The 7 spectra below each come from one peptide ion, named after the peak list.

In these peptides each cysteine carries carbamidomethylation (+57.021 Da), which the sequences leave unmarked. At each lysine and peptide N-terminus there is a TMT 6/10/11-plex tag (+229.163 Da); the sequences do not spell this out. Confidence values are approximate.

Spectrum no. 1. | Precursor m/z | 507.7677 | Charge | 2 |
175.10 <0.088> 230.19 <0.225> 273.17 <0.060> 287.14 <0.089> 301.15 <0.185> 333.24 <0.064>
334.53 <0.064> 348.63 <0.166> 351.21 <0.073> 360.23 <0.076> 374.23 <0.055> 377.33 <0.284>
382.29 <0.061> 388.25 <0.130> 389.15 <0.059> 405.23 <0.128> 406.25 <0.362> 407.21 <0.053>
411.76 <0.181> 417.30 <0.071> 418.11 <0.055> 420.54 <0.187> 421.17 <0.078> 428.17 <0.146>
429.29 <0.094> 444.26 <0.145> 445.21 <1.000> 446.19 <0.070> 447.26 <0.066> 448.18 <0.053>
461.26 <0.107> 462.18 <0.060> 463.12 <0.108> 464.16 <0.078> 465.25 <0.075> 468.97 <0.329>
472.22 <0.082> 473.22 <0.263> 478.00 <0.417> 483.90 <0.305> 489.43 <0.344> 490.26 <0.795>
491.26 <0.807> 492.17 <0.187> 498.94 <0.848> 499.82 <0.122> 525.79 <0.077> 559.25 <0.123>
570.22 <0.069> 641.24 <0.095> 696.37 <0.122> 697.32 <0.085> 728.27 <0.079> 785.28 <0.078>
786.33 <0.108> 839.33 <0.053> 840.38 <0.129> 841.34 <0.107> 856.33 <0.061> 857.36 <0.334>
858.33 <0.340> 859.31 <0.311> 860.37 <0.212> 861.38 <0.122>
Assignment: GSAGGHGSR, probability 99%
Share of listed intensity explained: 28%
Peak identities: y1 = 175.10, y6 = 570.22, y7 = 641.24, y8 = 728.27, b1 = 287.14, b2 = 374.23, b3 = 445.21, b5 = 559.25, b6 = 696.37, b7++ = 377.33, b8 = 840.38, y3-H2O = 301.15, a3 = 417.30, precursor-H2O++ = 498.94, b3 iso1 = 446.19

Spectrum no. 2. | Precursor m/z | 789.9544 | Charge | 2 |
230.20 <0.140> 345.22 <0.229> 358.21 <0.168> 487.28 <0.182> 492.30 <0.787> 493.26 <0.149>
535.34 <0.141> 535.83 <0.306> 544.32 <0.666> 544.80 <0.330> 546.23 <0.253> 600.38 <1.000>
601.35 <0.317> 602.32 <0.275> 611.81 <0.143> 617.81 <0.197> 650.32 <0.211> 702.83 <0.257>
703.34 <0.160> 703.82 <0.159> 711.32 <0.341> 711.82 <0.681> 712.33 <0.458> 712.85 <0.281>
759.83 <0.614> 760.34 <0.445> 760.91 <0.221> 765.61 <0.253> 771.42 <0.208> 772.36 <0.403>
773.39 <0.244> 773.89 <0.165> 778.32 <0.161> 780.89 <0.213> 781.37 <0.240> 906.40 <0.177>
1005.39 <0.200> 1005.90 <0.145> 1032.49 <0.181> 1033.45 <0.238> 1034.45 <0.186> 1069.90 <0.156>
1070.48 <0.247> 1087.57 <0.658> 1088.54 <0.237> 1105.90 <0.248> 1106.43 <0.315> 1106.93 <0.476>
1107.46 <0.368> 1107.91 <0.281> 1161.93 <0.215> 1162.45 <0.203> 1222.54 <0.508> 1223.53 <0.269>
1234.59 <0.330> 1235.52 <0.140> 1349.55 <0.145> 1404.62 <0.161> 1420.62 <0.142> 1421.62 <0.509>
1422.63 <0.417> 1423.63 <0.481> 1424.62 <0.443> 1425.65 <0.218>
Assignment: FDQKQELGR, probability 95%
Share of listed intensity explained: 17%
Peak identities: y3 = 345.22, y7 = 1087.57, y7++ = 544.32, b2 = 492.30, b6 = 1234.59, b8 = 1404.62, precursor-H2O++ = 780.89, b2 iso1 = 493.26, b6 iso1 = 1235.52

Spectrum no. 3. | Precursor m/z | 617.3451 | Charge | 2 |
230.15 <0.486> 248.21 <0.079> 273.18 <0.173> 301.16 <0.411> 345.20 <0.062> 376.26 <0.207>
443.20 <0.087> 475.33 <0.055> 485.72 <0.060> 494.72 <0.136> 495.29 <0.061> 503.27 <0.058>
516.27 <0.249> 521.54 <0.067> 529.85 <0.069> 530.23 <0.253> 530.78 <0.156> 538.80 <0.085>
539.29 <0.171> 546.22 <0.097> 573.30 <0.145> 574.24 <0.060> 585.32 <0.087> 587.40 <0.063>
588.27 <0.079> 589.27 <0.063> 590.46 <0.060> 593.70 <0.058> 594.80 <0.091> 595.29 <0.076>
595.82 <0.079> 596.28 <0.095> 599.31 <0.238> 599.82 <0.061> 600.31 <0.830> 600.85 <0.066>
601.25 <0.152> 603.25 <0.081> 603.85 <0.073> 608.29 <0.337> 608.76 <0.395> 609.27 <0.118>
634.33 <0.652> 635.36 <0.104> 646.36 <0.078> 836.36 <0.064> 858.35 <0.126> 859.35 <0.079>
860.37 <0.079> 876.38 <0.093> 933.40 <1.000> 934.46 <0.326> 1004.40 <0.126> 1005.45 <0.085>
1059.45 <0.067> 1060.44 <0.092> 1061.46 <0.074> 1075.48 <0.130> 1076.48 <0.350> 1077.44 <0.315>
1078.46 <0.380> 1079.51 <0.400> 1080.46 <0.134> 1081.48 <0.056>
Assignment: APSDNGSK, probability 95%
Share of listed intensity explained: 40%
Peak identities: y1 = 376.26, y4 = 634.33, y6 = 836.36, y7 = 933.40, b1 = 301.16, b4 = 600.31, b7 = 858.35, y3-NH3 = 503.27, a1 = 273.18, precursor-H2O++ = 608.76, y4 iso1 = 635.36, b7 iso1 = 859.35, y7 iso1 = 934.46

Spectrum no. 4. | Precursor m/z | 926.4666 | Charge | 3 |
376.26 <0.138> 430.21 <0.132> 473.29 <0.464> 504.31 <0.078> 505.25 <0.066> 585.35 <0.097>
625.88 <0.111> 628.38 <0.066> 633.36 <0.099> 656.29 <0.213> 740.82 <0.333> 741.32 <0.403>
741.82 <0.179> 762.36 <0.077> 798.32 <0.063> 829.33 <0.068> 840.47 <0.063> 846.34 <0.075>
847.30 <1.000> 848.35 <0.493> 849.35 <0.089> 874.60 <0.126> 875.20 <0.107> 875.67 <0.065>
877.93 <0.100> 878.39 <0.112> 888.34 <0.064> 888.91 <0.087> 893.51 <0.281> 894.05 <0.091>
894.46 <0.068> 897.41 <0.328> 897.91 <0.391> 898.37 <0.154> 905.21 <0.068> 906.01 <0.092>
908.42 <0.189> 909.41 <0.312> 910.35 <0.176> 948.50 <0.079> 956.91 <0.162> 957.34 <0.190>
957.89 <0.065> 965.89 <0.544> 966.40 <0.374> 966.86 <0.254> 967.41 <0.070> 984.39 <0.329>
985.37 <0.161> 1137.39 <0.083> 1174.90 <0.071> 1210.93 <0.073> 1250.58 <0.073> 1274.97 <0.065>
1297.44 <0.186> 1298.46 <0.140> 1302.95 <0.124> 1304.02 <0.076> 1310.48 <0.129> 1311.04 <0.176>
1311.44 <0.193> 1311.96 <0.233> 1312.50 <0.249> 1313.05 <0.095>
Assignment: AEASSGDHPTDTEMKEEQK, probability 99%
Share of listed intensity explained: 45% | Protein match: Peptidyl-prolyl cis-trans isomerase FKBP4 (FKBP4, Q02790)
Peak identities: y1 = 376.26, y2 = 504.31, y3 = 633.36, y4 = 762.36, y6 = 1250.58, y6++ = 625.88, y8++ = 741.32, y9++ = 798.32, y11++ = 897.91, y12++ = 965.89, b2 = 430.21, b7 = 847.30, b8 = 984.39, b11 = 1297.44, b17++ = 1137.39, y11-H2O++ = 888.34, b7-H2O = 829.33, a3 = 473.29, b7 iso1 = 848.35, b8 iso1 = 985.37, b11 iso1 = 1298.46

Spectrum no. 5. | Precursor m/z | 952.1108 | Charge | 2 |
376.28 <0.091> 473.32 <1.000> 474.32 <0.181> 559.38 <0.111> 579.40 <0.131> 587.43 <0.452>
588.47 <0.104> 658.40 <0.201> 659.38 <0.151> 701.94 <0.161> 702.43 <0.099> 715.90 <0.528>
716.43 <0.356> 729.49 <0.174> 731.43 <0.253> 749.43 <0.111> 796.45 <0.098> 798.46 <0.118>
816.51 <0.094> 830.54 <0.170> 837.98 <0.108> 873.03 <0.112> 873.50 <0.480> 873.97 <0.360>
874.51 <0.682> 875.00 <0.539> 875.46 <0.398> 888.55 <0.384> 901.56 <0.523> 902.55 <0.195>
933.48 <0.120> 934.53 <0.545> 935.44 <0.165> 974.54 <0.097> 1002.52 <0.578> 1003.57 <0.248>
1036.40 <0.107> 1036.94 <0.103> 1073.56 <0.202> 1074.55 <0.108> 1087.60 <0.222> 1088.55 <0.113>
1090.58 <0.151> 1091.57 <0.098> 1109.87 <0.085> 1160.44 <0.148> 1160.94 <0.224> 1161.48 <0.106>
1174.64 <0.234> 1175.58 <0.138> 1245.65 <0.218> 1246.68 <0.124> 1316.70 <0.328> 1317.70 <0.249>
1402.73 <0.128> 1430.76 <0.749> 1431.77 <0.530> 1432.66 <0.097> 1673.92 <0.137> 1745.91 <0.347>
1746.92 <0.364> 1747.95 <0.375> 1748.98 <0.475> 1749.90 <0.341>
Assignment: KAASGEAKPK, probability 99%
Share of listed intensity explained: 52%
Peak identities: y1 = 376.28, y2 = 473.32, y3 = 830.54, y4 = 901.56, y6 = 1087.60, y7 = 1174.64, y8 = 1245.65, y9 = 1316.70, b1 = 587.43, b2 = 658.40, b3 = 729.49, b4 = 816.51, b5 = 873.50, b6 = 1002.52, b7 = 1073.56, b8 = 1430.76, b8++ = 715.90, b4-H2O = 798.46, a1 = 559.38, a6 = 974.54, y2 iso1 = 474.32, b1 iso1 = 588.47, y4 iso1 = 902.55, b6 iso1 = 1003.57, b7 iso1 = 1074.55, y6 iso1 = 1088.55, y7 iso1 = 1175.58, y8 iso1 = 1246.68, y9 iso1 = 1317.70, b8 iso1 = 1431.77

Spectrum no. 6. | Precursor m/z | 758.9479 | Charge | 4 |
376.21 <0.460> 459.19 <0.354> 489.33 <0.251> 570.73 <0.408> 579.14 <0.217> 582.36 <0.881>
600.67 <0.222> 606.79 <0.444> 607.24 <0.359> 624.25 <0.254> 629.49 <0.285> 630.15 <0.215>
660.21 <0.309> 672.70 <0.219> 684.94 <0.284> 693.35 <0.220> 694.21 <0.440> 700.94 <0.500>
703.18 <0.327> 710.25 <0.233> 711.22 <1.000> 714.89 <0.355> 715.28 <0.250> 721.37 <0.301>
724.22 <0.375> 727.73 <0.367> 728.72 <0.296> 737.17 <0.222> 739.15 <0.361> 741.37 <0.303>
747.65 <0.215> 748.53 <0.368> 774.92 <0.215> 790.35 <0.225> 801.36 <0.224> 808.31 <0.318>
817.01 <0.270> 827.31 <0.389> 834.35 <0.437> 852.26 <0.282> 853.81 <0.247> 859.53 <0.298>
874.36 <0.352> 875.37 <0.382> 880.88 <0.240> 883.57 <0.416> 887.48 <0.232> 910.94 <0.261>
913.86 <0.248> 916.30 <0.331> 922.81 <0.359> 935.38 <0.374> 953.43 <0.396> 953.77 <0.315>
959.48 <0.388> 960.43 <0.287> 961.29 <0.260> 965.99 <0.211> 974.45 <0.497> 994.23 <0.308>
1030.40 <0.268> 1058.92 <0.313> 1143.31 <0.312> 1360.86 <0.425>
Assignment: EVTWEVLEGEVEKEALKK, probability 99%
Share of listed intensity explained: 12% | Protein match: Lupus La protein (SSB, P05455)
Peak identities: y1 = 376.21, y10+++ = 606.79, y11++ = 974.45, y16+++ = 859.53, b5 = 874.36, b13++ = 994.23, b14++ = 1058.92

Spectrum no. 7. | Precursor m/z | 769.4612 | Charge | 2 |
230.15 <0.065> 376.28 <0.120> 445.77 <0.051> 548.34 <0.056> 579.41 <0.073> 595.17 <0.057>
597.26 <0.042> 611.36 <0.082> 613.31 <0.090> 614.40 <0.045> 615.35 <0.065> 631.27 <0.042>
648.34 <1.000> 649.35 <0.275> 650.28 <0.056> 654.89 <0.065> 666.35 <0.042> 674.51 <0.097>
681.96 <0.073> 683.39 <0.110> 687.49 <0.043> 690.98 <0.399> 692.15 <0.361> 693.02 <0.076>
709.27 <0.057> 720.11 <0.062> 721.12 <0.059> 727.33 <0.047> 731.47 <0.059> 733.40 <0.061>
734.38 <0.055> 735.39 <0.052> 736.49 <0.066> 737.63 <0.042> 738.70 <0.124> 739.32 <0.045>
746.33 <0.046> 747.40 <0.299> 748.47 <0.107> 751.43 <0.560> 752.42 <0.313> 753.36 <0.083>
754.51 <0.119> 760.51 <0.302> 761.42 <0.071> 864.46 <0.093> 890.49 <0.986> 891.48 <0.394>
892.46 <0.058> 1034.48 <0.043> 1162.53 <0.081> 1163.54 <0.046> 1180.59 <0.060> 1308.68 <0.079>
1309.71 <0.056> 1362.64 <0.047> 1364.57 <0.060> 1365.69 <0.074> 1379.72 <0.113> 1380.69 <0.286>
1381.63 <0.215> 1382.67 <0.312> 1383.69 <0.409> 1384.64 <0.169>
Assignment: SKTDGSQK, probability 98%
Share of listed intensity explained: 41%
Peak identities: y1 = 376.28, y4 = 648.34, y6 = 864.46, y7++ = 611.36, b2 = 674.51, b4 = 890.49, b4++ = 445.77, b6 = 1034.48, b7 = 1162.53, y4-NH3 = 631.27, y5-NH3 = 746.33, a3 = 747.40, precursor-H2O++ = 760.51, y4 iso1 = 649.35, b4 iso1 = 891.48, b7 iso1 = 1163.54

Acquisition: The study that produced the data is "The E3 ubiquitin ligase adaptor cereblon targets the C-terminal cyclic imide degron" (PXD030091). The study's record names Homo sapiens and Bos taurus. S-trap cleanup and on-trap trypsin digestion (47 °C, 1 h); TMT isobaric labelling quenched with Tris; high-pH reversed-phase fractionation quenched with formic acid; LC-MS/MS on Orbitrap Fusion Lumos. Sample details: strain: HEK293T; material: cells. Digestion protease: trypsin. These are CID spectra acquired on Orbitrap Fusion Lumos. The fragment scans are low resolution (about ±0.5 m/z).